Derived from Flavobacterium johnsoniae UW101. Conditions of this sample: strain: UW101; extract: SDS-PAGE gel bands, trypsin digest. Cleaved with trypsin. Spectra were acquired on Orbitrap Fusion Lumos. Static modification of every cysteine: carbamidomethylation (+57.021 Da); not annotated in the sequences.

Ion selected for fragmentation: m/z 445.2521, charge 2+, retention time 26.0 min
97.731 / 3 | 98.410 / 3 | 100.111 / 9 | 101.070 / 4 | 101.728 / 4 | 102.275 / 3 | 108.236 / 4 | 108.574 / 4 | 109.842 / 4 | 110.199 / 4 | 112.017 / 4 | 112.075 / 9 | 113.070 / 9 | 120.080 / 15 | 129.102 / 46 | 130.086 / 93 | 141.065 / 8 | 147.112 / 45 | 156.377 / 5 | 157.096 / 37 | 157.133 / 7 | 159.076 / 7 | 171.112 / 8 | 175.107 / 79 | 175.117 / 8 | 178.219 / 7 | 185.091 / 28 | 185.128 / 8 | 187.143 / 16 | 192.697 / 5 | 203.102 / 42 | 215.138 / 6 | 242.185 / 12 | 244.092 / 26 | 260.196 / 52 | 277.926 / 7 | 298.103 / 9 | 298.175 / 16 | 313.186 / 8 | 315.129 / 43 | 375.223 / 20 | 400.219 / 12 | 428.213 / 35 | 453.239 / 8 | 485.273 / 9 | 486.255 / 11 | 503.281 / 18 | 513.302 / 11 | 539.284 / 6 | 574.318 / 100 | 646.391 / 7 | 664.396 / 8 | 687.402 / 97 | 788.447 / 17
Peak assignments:
  574.318 y5
  687.402 y6
  130.086 y1-NH3
  175.107 a2
  260.196 y2
  129.102 y1-H2O
  147.112 y1
  315.129 internal AQD
  203.102 b2
  428.213 internal LAQD
  185.091 b2-H2O
  244.092 internal QD
  375.223 y3
  503.281 y4
  788.447 y7
  187.143 internal TL-CO
  298.175 b3-H2O
  242.185 y2-H2O
  486.255 y4-NH3
  485.273 y4-H2O
  313.186 internal LAQ
  185.128 internal LA
  157.133 internal LA-CO
  215.138 internal TL
  101.070 imm(Q)
Best hit: TTLAQDIK
P(correct): 99%
Alternative assignments: nothing close
PTMs: none; Calculated monoisotopic mass: 888.4916 Da; Bond coverage: 7 of 7; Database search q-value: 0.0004; Protein: cytochrome-c oxidase (Fjoh_1640, A5FJE3); Position in protein: 346-353; Protein's organism: Flavobacterium johnsoniae; Precursor neutral mass: 888.490 Da